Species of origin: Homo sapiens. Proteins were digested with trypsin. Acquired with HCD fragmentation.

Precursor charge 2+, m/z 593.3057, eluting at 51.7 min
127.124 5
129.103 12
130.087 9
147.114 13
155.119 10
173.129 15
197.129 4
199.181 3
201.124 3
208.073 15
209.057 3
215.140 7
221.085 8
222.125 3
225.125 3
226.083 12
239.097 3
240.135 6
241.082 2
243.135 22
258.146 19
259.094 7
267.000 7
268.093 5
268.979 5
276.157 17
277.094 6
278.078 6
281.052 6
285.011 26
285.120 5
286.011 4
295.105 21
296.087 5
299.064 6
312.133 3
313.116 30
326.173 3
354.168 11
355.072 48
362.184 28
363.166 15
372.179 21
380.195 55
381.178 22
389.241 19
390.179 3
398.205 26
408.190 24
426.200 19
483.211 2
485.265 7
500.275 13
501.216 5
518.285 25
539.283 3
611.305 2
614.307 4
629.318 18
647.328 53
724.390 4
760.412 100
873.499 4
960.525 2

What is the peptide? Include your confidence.
(pyro)-QNSIIEELEK
Probability: 99%

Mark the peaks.
y1-H2O = 129.103, y1-NH3 = 130.087, y1 = 147.114, internal SI-CO = 173.129, internal SI = 201.124, b2-H2O = 208.073, b2-NH3 = 209.057, internal IE-CO = 215.140, internal IE-H2O = 225.125, b2 = 226.083, internal EE-H2O = 241.082, internal IE = 243.135, y2-H2O = 258.146, internal EE = 259.094, y2 = 276.157, a3 = 285.120, b3-H2O = 295.105, b3-NH3 = 296.087, b3 = 313.116, internal IEE-H2O = 354.168, internal IEE = 372.179, y3 = 389.241, a4 = 398.205, b4-H2O = 408.190, b4 = 426.200, internal IIEE = 485.265, y4-H2O = 500.275, y4 = 518.285, b5 = 539.283, y5-H2O = 629.318, y5 = 647.328, y6 = 760.412, y7 = 873.499, y8 = 960.525